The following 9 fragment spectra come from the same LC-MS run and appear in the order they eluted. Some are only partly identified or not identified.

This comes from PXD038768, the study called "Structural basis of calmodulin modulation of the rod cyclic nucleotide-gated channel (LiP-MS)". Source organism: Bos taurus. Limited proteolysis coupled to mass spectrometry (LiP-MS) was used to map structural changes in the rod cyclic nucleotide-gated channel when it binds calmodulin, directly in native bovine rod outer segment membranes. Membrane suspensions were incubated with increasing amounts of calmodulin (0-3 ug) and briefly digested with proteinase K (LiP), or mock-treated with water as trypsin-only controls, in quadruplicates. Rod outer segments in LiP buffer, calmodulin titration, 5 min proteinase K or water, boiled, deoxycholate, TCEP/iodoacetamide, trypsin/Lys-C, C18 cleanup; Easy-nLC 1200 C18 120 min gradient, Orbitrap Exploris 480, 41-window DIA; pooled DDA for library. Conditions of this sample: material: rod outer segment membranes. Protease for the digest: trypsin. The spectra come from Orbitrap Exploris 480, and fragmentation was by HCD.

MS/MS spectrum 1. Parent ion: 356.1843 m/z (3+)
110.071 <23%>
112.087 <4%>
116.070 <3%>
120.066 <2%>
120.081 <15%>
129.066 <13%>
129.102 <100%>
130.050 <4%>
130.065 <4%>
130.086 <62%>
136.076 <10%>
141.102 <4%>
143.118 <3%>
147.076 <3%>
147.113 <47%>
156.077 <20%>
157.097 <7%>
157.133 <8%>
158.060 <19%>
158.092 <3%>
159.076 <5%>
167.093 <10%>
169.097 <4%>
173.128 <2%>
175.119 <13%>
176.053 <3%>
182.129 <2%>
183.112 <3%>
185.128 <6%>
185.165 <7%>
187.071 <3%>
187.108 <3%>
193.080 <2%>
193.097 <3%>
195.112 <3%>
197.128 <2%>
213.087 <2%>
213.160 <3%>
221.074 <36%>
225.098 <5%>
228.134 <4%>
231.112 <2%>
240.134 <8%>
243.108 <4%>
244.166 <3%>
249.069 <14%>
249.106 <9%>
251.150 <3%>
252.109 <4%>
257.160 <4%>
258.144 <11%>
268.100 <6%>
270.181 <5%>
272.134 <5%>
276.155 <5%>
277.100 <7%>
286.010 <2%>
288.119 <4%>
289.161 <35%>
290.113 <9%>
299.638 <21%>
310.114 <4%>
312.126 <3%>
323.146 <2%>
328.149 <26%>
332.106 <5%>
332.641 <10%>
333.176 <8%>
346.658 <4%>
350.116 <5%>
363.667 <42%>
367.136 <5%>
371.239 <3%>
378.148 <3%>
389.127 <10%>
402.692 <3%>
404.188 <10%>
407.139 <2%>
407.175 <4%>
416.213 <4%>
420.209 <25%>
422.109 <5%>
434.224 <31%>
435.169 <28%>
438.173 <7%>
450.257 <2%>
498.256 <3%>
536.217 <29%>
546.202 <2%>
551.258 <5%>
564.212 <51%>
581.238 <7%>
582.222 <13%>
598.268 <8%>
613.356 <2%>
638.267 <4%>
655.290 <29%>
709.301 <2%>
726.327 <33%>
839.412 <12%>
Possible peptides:
* AGVLAGH(+57.02)DNR [leaning, 75%]
Observed mass: 1065.531 Da
Fragment annotation: {"110.071": "Imm-H", "112.087": "Imm-R-NH3", "129.066": "b2", "158.092": "y1-NH3", "175.119": "y1", "228.134": "b3", "270.181": "internal GVL", "272.134": "y2-NH3", "289.161": "y2", "299.638": "y4^2", "323.146": "internal AGH(+57.02)", "328.149": "y5^2", "363.667": "y6^2", "367.136": "internal GH(+57.02)D", "404.188": "y3", "420.209": "y7^2", "438.173": "internal AGH(+57.02)D", "498.256": "y9^2", "581.238": "y4-NH3", "598.268": "y4", "638.267": "y5-NH3", "655.290": "y5", "709.301": "y6-NH3", "726.327": "y6", "839.412": "y7"}

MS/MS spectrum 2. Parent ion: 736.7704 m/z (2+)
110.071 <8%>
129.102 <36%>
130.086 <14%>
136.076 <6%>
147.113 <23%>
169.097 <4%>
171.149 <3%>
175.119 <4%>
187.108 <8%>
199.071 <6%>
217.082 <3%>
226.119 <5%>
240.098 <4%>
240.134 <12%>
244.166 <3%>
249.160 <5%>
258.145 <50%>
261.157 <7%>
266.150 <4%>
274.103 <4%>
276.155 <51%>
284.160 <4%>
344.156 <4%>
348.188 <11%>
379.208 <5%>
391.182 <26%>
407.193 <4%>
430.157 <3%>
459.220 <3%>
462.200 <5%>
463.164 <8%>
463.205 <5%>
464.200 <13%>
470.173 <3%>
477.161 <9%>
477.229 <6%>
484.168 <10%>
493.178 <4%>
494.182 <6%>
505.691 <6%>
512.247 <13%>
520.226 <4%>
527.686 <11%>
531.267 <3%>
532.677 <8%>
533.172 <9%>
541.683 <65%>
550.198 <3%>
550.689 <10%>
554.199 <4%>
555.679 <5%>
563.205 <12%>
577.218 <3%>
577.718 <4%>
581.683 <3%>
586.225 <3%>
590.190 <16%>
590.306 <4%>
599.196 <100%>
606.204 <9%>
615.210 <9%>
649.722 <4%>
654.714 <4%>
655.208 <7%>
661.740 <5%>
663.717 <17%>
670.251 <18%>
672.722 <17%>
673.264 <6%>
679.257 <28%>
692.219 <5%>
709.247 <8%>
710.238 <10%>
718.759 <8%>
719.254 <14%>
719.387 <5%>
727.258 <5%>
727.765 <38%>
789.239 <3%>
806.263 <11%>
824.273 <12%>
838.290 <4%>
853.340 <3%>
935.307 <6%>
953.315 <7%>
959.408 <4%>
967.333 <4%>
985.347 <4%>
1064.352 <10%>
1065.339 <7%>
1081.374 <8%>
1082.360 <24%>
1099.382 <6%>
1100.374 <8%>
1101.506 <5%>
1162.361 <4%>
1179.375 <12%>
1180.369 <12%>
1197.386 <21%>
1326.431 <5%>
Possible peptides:
* DGEQIENEEDEK and a calcium ion in place of two protons (+37.947 Da), position not fixed by the fragments [fairly confident, 90%]
Observed mass: 1471.526 Da
Fragment annotation: {"129.102": "y1-H2O", "130.086": "y1-NH3", "147.113": "y1", "258.145": "y2-H2O", "274.103": "a3", "276.155": "y2", "391.182": "y3", "430.157": "b4", "520.226": "y4", "577.218": "y9-H2O^2", "577.718": "y9-H2O^2 iso1", "586.225": "y9^2", "670.251": "y11-H2O^2", "679.257": "y11^2", "692.219": "b6-H2O", "727.765": "precursor-H2O^2", "806.263": "b7-H2O", "824.273": "b7", "935.307": "b8-H2O", "953.315": "b8", "1064.352": "b9-H2O", "1065.339": "b9-NH3", "1082.360": "b9", "1179.375": "b10-H2O", "1180.369": "b10-NH3", "1197.386": "b10", "1326.431": "b11"}

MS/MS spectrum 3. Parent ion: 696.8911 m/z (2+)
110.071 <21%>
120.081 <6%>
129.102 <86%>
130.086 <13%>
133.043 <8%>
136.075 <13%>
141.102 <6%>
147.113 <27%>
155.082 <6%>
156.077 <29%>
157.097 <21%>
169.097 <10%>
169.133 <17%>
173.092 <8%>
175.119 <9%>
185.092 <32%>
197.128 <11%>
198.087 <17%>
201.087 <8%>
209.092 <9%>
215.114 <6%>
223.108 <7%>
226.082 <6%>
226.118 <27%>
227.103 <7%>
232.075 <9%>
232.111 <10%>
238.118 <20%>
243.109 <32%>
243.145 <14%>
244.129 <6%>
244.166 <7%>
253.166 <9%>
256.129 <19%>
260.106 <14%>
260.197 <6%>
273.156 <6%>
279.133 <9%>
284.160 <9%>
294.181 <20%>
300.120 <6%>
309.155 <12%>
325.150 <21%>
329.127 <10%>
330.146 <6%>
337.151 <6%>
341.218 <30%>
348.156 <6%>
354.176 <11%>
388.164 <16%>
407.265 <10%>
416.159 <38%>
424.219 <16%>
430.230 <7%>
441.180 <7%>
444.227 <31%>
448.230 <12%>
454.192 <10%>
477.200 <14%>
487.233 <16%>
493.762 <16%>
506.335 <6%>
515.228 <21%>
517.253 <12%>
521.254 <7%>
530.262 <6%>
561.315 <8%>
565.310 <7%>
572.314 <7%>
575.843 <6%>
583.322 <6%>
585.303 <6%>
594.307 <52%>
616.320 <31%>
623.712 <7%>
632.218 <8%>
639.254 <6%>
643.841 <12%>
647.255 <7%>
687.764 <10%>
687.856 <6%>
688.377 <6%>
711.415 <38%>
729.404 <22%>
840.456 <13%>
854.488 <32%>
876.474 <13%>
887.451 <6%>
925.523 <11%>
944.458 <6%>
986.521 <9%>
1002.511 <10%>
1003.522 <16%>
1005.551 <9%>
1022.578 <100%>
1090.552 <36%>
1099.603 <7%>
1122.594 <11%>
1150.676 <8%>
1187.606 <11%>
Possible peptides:
* (+57.02)-ANKPAPNHVIFK [tentative, 55%]
Observed mass: 1391.768 Da
Fragment annotation: {"110.071": "Imm-H", "120.081": "Imm-F", "129.102": "y1-H2O", "130.086": "y1-NH3", "147.113": "y1", "215.114": "a2", "226.082": "b2-NH3", "243.109": "b2", "294.181": "y2", "354.176": "b3-NH3", "407.265": "y3", "444.227": "b8^2", "448.230": "internal PNHV", "493.762": "b9^2", "506.335": "y4", "517.253": "internal PAPNH", "561.315": "internal PNHVI", "575.843": "y10^2", "616.320": "internal PAPNHV", "688.377": "precursor-NH3^2", "854.488": "y7", "887.451": "b8", "925.523": "y8", "986.521": "b9", "1005.551": "y9-NH3", "1022.578": "y9", "1099.603": "b10", "1150.676": "y10"}

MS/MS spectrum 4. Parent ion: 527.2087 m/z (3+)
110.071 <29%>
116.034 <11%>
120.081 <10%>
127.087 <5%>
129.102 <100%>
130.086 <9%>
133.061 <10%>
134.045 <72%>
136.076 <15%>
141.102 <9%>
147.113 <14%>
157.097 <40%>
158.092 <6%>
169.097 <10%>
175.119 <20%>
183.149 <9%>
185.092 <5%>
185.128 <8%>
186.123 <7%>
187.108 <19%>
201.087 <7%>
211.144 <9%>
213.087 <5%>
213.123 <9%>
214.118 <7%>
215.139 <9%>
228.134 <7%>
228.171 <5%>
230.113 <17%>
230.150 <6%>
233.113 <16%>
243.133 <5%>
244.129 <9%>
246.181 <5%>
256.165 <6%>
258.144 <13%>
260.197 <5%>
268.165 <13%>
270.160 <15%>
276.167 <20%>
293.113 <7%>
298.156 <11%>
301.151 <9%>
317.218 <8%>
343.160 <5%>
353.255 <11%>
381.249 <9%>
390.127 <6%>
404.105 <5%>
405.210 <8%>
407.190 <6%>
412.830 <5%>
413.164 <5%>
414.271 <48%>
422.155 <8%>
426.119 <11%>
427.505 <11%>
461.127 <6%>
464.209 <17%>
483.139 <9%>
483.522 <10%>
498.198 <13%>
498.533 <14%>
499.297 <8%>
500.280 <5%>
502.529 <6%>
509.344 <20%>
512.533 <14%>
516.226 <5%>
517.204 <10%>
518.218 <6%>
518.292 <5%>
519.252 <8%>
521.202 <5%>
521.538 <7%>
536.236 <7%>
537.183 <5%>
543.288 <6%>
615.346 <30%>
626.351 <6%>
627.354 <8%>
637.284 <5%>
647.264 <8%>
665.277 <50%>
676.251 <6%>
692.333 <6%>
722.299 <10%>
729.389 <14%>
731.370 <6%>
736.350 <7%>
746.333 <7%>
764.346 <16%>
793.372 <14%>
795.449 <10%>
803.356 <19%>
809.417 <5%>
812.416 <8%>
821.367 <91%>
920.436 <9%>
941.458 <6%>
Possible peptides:
* SPDC(+57.02)THDNPLETR, carrying a calcium ion in place of two protons (+37.947 Da) at an undetermined site [leaning, 75%]
Observed mass: 1578.604 Da
Fragment annotation: {"110.071": "Imm-H", "157.097": "a2", "158.092": "y1-NH3", "175.119": "y1", "185.092": "b2", "276.167": "y2", "405.210": "y3", "426.119": "b7^2", "483.139": "b8^2", "498.198": "y12^3", "498.533": "y12^3 iso1", "500.280": "y4-H2O", "518.292": "y4", "521.202": "precursor-H2O^3", "521.538": "precursor-NH3^3", "615.346": "y5", "729.389": "y6"}

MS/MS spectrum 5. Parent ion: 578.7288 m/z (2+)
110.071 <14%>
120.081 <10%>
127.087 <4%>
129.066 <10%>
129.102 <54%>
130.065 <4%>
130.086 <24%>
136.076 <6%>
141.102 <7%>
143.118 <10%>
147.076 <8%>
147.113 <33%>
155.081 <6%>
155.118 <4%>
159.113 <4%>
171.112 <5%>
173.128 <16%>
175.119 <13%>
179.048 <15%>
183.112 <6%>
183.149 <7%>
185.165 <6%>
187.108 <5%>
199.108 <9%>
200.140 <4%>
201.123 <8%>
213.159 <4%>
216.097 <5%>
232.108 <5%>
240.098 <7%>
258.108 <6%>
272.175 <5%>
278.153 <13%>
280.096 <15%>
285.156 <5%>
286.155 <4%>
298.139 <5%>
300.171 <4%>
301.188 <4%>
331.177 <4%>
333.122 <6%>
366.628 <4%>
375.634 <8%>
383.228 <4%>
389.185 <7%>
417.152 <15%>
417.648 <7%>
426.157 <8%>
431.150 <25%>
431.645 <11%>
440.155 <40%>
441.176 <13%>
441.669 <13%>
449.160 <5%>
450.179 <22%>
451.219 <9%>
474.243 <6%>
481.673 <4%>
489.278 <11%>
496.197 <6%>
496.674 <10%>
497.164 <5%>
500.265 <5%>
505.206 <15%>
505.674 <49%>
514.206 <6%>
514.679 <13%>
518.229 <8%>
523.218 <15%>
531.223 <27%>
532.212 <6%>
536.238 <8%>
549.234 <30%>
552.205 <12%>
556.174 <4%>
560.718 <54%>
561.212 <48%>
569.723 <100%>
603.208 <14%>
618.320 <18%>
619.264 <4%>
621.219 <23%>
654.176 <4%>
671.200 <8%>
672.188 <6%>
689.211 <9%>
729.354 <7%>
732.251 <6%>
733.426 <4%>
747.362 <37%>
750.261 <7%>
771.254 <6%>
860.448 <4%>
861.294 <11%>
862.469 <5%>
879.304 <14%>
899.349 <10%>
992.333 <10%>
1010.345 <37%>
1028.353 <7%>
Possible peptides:
* EQPLDEEMK plus a calcium ion in place of two protons (+37.947 Da), site not determined [fairly confident, 90%]
Observed mass: 1155.443 Da
Fragment annotation: {"129.102": "y1-H2O", "130.086": "y1-NH3", "147.113": "y1", "240.098": "b2-H2O", "258.108": "b2", "278.153": "y2", "389.185": "y3-H2O", "441.176": "y7-H2O^2", "441.669": "y7-NH3^2", "450.179": "y7^2", "451.219": "b4-NH3", "505.206": "y8-H2O^2", "514.206": "y8^2", "518.229": "y4-H2O", "536.238": "y4", "569.723": "precursor-H2O^2", "603.208": "b5-H2O", "621.219": "b5", "671.200": "y5-H2O", "672.188": "y5-NH3", "689.211": "y5", "732.251": "b6-H2O", "750.261": "b6", "861.294": "b7-H2O", "879.304": "b7", "899.349": "y7", "992.333": "b8-H2O", "1010.345": "b8"}

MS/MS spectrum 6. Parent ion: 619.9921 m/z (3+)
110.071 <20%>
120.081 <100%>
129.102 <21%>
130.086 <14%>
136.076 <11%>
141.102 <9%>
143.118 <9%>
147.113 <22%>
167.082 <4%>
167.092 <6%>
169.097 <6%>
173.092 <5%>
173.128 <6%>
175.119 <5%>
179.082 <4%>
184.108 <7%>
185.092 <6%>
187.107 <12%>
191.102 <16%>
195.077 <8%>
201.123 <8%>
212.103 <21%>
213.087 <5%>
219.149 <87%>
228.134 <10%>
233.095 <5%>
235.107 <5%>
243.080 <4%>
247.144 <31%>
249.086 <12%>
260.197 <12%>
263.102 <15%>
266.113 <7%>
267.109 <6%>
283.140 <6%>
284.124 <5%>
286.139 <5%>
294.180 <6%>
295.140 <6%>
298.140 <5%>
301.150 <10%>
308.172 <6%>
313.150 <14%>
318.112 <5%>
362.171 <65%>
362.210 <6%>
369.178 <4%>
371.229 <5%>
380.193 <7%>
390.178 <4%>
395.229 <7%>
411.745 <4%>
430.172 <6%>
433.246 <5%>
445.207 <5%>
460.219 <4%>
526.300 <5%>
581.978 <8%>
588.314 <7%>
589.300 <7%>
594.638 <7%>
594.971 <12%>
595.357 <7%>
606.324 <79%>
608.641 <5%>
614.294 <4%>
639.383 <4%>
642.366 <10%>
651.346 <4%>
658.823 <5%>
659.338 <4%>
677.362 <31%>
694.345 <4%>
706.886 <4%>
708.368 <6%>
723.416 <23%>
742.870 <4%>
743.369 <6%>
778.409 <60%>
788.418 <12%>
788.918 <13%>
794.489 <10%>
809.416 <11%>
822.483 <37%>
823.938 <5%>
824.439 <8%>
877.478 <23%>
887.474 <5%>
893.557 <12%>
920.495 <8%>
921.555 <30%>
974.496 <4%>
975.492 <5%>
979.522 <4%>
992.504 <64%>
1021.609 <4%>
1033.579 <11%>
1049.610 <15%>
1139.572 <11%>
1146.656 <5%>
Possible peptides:
* NPAYEHILSH(+57.02)LHEIK [tentative, 40%]
Observed mass: 1856.954 Da
Fragment annotation: {"110.071": "Imm-H", "129.102": "y1-H2O", "130.086": "y1-NH3", "136.076": "Imm-Y", "147.113": "y1", "184.108": "a2", "195.077": "b2-NH3", "212.103": "b2", "260.197": "y2", "266.113": "b3-NH3", "283.140": "b3", "371.229": "y3-H2O", "526.300": "y4", "581.978": "y14^3", "639.383": "y5", "642.366": "y10^2", "706.886": "y11^2", "788.418": "y12^2", "788.918": "y12^2 iso1", "823.938": "y13^2", "824.439": "y13^2 iso1", "920.495": "y7", "1033.579": "y8", "1146.656": "y9"}

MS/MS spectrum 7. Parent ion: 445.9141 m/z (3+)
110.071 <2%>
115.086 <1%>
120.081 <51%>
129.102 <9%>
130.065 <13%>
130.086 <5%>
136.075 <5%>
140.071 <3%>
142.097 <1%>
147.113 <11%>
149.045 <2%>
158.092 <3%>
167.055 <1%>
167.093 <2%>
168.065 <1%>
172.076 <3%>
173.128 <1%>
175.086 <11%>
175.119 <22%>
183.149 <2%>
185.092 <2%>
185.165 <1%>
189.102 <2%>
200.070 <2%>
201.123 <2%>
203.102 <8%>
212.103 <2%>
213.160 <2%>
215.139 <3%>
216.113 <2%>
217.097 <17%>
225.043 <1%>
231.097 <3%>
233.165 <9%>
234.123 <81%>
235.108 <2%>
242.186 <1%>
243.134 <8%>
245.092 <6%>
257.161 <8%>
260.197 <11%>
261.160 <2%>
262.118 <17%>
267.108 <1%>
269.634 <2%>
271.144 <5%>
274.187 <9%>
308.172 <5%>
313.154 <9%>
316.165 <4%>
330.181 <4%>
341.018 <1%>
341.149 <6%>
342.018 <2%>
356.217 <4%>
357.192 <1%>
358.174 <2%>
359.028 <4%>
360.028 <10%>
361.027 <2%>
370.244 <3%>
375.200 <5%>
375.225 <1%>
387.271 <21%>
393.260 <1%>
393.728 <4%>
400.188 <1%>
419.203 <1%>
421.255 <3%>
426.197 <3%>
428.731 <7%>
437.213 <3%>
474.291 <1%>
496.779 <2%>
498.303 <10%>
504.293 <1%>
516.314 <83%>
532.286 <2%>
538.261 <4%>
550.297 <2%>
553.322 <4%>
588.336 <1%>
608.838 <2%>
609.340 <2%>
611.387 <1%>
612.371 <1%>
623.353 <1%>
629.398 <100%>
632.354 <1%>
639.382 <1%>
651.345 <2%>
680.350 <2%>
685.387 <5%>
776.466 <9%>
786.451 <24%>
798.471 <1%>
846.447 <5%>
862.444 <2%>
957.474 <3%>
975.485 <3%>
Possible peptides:
* TELH(+57.02)IPNVDLK [tentative, 40%]
Observed mass: 1334.720 Da
Fragment annotation: {"110.071": "Imm-H", "129.102": "y1-H2O", "130.086": "y1-NH3", "147.113": "y1", "203.102": "a2", "231.097": "b2", "242.186": "y2-H2O", "260.197": "y2", "269.634": "b4^2", "375.225": "y3", "474.291": "y4", "496.779": "y8^2", "538.261": "b4", "553.322": "y9^2", "588.336": "y5", "608.838": "y10-H2O^2", "609.340": "y10-H2O^2 iso1", "623.353": "a5", "651.345": "b5", "685.387": "y6", "798.471": "y7", "862.444": "b7"}

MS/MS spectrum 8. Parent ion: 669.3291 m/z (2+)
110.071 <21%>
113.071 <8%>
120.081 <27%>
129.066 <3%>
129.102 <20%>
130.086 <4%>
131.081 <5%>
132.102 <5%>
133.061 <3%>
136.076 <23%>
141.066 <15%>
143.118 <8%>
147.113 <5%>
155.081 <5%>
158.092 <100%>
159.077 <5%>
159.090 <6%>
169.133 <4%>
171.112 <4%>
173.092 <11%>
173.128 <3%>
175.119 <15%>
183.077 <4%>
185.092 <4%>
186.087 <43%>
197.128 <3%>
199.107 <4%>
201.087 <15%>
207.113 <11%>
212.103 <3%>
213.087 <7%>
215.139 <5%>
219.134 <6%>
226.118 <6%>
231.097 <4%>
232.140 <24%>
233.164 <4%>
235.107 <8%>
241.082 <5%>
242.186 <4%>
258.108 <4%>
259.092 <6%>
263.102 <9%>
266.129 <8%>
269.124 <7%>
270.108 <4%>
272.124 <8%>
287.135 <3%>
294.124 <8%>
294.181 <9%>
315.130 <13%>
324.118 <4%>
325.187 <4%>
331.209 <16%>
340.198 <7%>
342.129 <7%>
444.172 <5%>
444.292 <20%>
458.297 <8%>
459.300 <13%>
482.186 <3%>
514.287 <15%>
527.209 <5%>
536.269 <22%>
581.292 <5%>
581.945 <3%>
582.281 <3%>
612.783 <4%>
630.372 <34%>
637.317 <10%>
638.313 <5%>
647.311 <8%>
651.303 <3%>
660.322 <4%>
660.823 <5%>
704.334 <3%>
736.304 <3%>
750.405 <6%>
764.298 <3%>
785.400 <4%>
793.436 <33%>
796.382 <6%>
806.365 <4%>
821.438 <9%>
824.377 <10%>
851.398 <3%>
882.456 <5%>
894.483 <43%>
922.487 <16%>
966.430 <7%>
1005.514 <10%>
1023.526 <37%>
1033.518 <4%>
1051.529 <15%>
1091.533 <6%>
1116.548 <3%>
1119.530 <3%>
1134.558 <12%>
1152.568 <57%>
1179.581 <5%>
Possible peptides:
* (+57.02)-GAEETYWLVGR [leaning, 65%]
Observed mass: 1336.644 Da
Fragment annotation: {"136.076": "Imm-Y", "158.092": "a2", "159.090": "Imm-W", "173.092": "internal AE-CO", "175.119": "y1", "183.077": "internal AE-H2O", "186.087": "b2", "201.087": "internal AE", "213.087": "internal ET-H2O", "231.097": "internal ET", "232.140": "y2", "241.082": "internal EE-H2O", "259.092": "internal EE", "287.135": "a3", "315.130": "b3", "331.209": "y3", "444.172": "b4", "444.292": "y4", "527.209": "b5-H2O", "630.372": "y5", "660.322": "precursor-H2O^2", "660.823": "precursor-H2O^2 iso1", "793.436": "y6", "894.483": "y7", "1005.514": "y8-H2O", "1023.526": "y8", "1134.558": "y9-H2O", "1152.568": "y9"}

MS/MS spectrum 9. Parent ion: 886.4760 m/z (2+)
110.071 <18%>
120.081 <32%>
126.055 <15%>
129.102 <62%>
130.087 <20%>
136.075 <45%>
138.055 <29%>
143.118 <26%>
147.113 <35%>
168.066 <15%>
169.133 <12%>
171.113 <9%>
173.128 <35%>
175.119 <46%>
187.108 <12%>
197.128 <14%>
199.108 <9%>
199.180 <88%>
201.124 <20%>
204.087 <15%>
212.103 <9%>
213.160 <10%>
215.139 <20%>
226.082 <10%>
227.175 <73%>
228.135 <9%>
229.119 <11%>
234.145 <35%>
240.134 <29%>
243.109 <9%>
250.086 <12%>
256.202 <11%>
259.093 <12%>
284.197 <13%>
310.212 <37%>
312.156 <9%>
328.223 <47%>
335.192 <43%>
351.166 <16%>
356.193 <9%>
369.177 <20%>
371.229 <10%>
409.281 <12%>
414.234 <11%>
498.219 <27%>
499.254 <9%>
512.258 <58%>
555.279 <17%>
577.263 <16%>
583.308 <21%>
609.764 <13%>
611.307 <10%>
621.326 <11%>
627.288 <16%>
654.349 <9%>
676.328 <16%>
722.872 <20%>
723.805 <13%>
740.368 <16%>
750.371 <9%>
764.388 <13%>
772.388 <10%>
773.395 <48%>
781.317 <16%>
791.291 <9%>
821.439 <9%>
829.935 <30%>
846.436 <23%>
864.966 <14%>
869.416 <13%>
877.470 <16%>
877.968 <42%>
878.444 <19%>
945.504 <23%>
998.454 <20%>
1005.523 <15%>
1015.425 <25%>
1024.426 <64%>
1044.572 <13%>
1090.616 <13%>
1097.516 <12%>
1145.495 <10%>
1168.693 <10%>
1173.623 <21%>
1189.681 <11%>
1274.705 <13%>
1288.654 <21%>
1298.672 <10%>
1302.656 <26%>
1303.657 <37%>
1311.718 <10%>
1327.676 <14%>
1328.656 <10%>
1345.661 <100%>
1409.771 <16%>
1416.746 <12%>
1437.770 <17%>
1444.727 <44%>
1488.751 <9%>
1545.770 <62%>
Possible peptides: unknown
Observed mass: 1770.937 Da